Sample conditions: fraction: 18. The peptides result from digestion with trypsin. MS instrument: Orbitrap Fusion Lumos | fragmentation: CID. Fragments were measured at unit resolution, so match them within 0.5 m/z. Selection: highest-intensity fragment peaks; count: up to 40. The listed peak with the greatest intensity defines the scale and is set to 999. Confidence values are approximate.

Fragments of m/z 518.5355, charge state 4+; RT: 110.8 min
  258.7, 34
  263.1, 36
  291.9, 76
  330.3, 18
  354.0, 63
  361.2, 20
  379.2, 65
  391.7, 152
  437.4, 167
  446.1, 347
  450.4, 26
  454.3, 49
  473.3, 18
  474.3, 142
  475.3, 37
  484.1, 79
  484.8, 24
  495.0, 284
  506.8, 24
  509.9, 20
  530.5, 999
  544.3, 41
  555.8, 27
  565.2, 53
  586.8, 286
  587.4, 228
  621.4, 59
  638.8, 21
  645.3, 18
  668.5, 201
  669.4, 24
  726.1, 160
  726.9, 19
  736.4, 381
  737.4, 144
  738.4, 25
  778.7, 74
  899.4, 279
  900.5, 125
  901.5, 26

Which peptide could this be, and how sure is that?
[+229.1629]-MLFDYLADK[+229.1629]HGFR [confident]

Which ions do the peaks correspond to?
258.7 y4^2 | 379.2 y3 | 391.7 y8^3 | 437.4 y5^2 | 446.1 y9^3 | 474.3 b2 | 475.3 b2 isotope | 495.0 y6^2 | 506.8 b6^2 | 530.5 y7^2 | 586.8 y8^2 | 621.4 b3 | 668.5 y9^2 | 726.1 y10^2 | 736.4 b4 | 737.4 b4 isotope | 778.7 b9^2 | 899.4 b5 | 900.5 b5 isotope